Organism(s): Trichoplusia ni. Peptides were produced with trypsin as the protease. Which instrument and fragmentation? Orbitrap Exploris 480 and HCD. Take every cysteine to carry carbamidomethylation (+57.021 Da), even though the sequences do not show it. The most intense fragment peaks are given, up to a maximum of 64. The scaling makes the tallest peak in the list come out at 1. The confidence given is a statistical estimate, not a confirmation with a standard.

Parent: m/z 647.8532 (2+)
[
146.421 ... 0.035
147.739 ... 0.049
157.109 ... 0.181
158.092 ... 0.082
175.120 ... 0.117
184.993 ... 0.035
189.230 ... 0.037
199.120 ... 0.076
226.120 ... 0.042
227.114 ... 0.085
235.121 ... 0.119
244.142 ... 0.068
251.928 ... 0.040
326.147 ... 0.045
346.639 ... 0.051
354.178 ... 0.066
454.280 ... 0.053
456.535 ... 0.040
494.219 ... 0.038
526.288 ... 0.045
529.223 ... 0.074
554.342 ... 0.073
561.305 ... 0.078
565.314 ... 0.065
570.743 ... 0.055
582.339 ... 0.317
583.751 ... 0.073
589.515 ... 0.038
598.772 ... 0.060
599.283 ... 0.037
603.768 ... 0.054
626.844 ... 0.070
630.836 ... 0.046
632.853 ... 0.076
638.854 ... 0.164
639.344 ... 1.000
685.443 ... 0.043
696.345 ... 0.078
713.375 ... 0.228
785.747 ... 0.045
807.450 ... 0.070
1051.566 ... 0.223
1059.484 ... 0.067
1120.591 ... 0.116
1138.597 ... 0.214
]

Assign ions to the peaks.
157.109 y(1)-H2O, 158.092 y(1)-NH3, 175.120 y(1), 226.120 internal-QP, 227.114 b(2)-NH3, 244.142 b(2), 354.178 internal-QPQ, 454.280 b(4), 526.288 y(9)^2+, 554.342 a(5), 565.314 b(5)-NH3, 582.339 b(5), 638.854 precursor-H2O^2+, 639.344 precursor-NH3^2+, 696.345 y(6)-NH3, 713.375 y(6), 807.450 b(7), 1051.566 y(9), 1120.591 b(10), 1138.597 y(10)

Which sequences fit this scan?
RSPLQPQQQGR
Probability: 0.99
Competing matches: n/a

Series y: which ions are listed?
y1, y6, y9 and y10.

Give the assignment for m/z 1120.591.
m/z 1120.591 is b(10): the first 10 residues (RSPLQPQQQG), charge 1+.

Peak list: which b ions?
b2, b4, b5, b7 and b10.